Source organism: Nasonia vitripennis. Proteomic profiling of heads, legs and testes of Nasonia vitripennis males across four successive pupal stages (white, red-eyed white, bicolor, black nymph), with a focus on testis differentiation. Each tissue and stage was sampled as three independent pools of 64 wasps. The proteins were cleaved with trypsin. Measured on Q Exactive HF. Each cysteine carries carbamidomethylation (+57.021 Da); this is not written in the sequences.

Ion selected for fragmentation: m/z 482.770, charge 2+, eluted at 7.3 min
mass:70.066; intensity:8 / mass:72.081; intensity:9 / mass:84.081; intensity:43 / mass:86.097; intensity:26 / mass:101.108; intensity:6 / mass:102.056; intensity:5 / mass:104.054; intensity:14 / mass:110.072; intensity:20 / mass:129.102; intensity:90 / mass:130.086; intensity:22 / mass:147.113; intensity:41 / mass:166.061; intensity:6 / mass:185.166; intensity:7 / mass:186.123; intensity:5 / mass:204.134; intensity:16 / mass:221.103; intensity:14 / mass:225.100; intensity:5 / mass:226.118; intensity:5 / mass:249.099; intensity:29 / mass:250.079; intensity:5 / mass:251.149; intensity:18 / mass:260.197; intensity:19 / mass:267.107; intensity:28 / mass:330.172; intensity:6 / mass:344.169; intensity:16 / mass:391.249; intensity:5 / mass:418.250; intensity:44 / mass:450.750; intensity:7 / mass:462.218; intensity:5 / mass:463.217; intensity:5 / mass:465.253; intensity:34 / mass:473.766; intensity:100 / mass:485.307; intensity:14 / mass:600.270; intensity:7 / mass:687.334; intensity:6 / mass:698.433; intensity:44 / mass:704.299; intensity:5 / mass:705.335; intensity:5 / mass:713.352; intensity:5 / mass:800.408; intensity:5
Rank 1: EHGRPQLK, 0.99
Mods: none | Elemental formula: C41H69N15O12 | Intensity explained: 77% | Backbone bonds with an ion: 5 of 7 | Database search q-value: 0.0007 | Measured neutral mass: 963.525 Da
Ions assigned:
| m/z | ion |
|---|---|
| 70.066 | imm. P |
| 84.081 | imm. K-NH3 |
| 86.097 | imm. L/I |
| 101.108 | imm. K |
| 102.056 | a1 |
| 110.072 | imm. H |
| 129.102 | y1-H2O |
| 130.086 | y1-NH3 |
| 147.113 | y1 |
| 226.118 | PQ internal |
| 249.099 | b2-H2O |
| 260.197 | y2 |
| 267.107 | b2 |
| 344.169 | b6-H2O++ |
| 418.250 | y7++ |
| 462.218 | b4-H2O |
| 473.766 | prec-H2O++ |
| 485.307 | y4 |
| 687.334 | b6-H2O |
| 698.433 | y6 |
| 705.335 | b6 |
| 800.408 | b7-H2O |